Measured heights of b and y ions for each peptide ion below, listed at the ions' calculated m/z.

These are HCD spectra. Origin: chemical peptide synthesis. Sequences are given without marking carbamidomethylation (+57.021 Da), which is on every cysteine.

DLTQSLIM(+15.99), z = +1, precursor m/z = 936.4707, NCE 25
166.0532   20 <y1>
229.1183   10 <b2>
279.1373   42 <y2>
330.1660   10 <b3>
392.2214   22 <y3>
479.2534   39 <y4>
545.2566   43 <b5>
607.3120   19 <y5>
658.3406   100 <b6>
708.3597   16 <y6>
771.4247   39 <b7>

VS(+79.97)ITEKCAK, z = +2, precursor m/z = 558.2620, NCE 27
147.1128   19 <y1>
218.1499   11 <y2>
267.0740   7 <b2>
368.6866   30 <y6++>
378.1806   17 <y3>
425.2286   24 <y7++>
506.2755   28 <y4>
635.3181   29 <y5>
736.3658   100 <y6>
849.4499   13 <y7>

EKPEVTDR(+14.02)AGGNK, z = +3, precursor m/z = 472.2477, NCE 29
147.1128   2 <y1>
308.6799   1 <y6++>
416.7172   3 <y8++>
466.2514   26 <y9++>
530.7727   7 <y10++>
579.2991   100 <y11++>
616.3525   2 <y6>
832.4272   4 <y8>
931.4955   5 <y9>
1060.5382   2 <y10>